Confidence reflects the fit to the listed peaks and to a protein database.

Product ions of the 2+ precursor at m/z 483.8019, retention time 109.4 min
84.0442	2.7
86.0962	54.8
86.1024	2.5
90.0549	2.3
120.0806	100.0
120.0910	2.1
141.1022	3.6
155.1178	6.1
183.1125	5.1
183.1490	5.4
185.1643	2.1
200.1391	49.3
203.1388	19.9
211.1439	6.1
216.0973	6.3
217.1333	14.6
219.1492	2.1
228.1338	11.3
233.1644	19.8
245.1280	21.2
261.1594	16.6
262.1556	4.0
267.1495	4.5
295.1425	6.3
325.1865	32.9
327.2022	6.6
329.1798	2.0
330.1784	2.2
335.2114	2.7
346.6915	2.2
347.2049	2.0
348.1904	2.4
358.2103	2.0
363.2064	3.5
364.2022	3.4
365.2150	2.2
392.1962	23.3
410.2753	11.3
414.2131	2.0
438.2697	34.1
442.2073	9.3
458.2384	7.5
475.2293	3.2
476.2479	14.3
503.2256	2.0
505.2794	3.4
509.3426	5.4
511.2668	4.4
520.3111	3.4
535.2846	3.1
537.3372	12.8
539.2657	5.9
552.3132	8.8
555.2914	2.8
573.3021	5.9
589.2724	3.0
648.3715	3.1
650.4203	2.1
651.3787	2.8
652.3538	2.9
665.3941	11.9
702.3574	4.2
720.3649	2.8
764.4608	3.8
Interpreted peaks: immonium L/I = 86.10, a2 = 200.14, b4 = 438.27, b3 = 325.19, y2 = 203.14, internal PINLV = 537.34, b6 = 665.39, b2 = 228.13, a4 = 410.28, b5 = 552.31, internal NLV = 327.20, b7 = 764.46, b6-NH3 = 648.37, b5-NH3 = 535.28, y1 = 90.05, internal PINLVL = 650.42
Interpretation: NIPINLVLA
Confidence: 99%
PTMs: none; Precursor mass error: -1.8 ppm; Explained intensity: 42%; Bonds covered: 7 of 8; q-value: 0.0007; Neutral mass: 965.589 Da; Termini: one end was not made by the enzyme; Order not shown by the fragments: N1-I2

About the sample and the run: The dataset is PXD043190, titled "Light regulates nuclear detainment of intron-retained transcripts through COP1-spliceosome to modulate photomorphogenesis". The analysed material came from Arabidopsis thaliana. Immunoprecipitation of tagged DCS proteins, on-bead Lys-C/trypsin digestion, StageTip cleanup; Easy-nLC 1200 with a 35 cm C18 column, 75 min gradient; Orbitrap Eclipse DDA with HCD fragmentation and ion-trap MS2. Sample details: genotype: DCS1 overexpression (YFP tag); treatment: immunoprecipitation bait DCS1 (YFP tag). Enzymatic digestion was performed using trypsin. The fragmentation method was HCD.